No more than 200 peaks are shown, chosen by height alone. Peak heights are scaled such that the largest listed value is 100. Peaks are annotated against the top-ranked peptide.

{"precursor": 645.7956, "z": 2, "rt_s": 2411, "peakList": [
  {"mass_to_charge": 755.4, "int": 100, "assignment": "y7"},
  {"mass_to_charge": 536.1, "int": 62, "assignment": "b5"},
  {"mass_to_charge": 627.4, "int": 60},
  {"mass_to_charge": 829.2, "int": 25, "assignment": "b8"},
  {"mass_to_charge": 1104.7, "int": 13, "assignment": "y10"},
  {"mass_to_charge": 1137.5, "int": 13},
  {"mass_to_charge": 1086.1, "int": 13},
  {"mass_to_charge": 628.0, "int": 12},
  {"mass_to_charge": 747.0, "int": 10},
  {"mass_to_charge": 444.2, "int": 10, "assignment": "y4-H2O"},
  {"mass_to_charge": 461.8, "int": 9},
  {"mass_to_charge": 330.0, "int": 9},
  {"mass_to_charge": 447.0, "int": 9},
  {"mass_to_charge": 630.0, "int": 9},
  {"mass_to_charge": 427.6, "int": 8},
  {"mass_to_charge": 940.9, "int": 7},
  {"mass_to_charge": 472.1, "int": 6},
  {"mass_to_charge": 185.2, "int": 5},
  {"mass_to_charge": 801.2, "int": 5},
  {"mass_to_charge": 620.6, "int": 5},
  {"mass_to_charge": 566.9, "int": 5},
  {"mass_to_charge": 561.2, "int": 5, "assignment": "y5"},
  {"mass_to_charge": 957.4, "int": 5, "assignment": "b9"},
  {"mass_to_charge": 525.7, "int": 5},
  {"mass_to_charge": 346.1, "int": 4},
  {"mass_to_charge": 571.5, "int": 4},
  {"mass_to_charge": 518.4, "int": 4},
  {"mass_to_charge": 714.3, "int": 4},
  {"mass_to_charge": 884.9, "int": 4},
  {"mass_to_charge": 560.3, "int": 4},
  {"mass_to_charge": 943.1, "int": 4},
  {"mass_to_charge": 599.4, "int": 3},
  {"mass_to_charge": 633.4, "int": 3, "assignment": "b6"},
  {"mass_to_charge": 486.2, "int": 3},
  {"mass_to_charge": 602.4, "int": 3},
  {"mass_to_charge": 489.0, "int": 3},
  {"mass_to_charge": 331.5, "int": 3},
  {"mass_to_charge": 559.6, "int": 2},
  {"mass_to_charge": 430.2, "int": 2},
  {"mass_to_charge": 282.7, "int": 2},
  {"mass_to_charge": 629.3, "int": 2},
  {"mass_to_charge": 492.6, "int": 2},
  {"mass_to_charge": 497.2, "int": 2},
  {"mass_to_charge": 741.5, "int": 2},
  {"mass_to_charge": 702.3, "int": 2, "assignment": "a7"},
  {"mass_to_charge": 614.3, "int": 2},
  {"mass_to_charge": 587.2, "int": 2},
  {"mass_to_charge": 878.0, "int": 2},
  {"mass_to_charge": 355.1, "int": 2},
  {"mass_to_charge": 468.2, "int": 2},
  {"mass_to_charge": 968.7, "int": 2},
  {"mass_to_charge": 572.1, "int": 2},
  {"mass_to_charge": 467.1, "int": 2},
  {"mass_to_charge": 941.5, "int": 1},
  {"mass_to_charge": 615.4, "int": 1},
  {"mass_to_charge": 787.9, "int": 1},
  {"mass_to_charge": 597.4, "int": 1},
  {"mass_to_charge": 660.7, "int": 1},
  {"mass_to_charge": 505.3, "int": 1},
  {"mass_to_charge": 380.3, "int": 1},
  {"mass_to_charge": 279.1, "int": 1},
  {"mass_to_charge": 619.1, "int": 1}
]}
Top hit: ADGYEPPVQESV
How sure: 0.95
Source protein: Small ribosomal subunit protein eS1 (RPS3A, P61247)
Location: 253-264
Neutral mass: 1289.577 Da

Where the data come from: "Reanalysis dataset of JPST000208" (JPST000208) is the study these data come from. This sample is of Homo sapiens origin. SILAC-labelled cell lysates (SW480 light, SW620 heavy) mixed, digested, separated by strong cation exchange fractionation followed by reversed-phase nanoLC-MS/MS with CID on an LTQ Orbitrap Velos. Experimental condition: material: cultured cells; health: colorectal cancer; mixed cell lines: SW480 (non-metastatic) and SW620 (metastatic). Protease for the digest: trypsin. The instrument was LTQ Orbitrap Velos. Fragment tolerance: 0.5 m/z.